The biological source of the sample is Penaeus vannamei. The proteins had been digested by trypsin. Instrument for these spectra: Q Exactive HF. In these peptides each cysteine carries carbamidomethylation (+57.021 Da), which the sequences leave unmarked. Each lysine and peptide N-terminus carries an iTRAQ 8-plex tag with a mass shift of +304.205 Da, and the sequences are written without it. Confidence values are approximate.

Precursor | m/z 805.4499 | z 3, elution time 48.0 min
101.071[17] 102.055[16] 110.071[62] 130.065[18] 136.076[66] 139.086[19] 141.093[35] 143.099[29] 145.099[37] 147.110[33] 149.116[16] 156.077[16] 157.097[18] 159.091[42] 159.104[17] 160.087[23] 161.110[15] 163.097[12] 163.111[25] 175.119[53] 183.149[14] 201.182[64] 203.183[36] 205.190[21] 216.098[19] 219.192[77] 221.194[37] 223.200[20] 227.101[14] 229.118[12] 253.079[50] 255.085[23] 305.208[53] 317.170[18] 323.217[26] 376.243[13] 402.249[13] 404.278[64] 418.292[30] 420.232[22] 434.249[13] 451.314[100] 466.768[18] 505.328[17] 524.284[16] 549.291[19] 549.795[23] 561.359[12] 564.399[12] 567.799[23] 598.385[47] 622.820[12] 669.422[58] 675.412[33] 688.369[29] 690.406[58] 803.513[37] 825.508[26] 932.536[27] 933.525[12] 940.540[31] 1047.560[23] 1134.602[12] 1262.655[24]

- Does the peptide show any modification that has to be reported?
  Modifications to report: none.

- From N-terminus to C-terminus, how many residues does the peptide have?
  Its length is 18 residues.

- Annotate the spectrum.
  451.314 (y1), 598.385 (y2), 669.422 (y3), 825.508 (y5), 940.540 (y6), 404.278 (b1), 505.328 (b2), 690.406 (b5), 932.536 (b7), 1047.560 (b8), 1134.602 (b9), 1262.655 (b10), 216.098 (TGG internal), 101.071 (imm(Q)), 102.055 (imm(E))

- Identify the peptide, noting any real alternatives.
  VTGGALEDSQLVDGVAFK, 0.99

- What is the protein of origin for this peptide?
  T-complex protein 1 subunit eta (C7M84_008761, A0A3R7QAG0), residues 147 to 164.

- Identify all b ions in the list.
  b1, b2, b5, b7, b8, b9 and b10.